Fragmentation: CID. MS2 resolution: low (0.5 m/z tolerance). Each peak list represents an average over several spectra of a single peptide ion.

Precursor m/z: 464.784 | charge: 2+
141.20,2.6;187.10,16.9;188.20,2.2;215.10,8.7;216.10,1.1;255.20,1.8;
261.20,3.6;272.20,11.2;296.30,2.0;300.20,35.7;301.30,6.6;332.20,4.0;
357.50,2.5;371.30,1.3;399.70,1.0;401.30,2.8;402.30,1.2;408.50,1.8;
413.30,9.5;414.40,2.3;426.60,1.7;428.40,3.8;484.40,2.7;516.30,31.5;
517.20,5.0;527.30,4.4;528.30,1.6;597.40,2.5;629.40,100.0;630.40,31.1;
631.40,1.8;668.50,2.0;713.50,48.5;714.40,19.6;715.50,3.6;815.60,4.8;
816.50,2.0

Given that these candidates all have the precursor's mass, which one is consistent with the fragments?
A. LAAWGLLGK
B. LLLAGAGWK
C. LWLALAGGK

Option C. Count of matched b and y ions: 3 for A, 2 for B and 11 for C.

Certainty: 0.99
Fragment matches:
187.10  y2-NH3
261.20  y3
272.20  a2
300.20  b2
332.20  y4
413.30  b3
414.40  b3 iso1
428.40  y5-NH3
484.40  b4
516.30  y6
517.20  y6 iso1
597.40  b5
629.40  y7
630.40  y7 iso1
668.50  b6
815.60  y8
816.50  y8 iso1